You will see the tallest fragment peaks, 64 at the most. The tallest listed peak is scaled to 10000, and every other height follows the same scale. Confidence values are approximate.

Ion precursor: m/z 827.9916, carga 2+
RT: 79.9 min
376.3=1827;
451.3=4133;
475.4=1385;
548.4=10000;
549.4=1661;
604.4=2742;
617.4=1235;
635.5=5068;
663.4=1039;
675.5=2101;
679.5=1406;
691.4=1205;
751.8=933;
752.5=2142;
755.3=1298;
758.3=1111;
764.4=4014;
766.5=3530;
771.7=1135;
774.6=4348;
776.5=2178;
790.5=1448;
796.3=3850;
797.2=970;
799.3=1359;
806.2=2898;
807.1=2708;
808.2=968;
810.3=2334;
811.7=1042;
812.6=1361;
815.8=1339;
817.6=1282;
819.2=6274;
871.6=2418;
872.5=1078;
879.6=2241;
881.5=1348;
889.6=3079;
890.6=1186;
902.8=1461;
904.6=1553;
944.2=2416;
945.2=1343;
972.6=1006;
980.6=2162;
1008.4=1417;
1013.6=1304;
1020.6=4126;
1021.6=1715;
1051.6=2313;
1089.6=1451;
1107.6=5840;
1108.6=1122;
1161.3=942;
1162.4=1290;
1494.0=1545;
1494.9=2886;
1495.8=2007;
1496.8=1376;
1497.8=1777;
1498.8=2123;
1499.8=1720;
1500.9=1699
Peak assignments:
548.4: y2
819.2: precursor-H2O^2
1107.6: b8
635.5: y3
451.3: y1
1020.6: b7
766.5: y4
889.6: b6
604.4: b3
871.6: b6-H2O
1051.6: y7
879.6: y5
776.5: b5
980.6: y6
675.5: b4
376.3: b1
1021.6: b7 iso1
549.4: y2 iso1
1089.6: b8-H2O
475.4: b2
617.4: y3-H2O
890.6: b6 iso1
1108.6: b8 iso1
872.5: b6-H2O iso1
Candidate: (tmtpro)-AVEATLMSPK(tmtpro)
ID confidence: high
Mass error: +4.0 ppm | Matched intensity: 51% | Cleavages seen: 9 of 9 | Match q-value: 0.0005 | Protein: Teneurin transmembrane protein 3 (Tenm3, A0ABK0M886) | Neutral mass: 1653.969 Da | Order not shown by the fragments: none

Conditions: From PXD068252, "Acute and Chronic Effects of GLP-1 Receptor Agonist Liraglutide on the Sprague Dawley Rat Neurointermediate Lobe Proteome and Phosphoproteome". Sample from Rattus norvegicus. Sample details: material: neurointermediate lobe of pituitary; strain: Sprague Dawley; fraction: 12. Enzymatic digestion was performed using trypsin. The peptide ions were fragmented by CID; the mass spectrometer was Orbitrap Fusion Lumos. Fragment masses are of low resolution, good to about 0.5 m/z.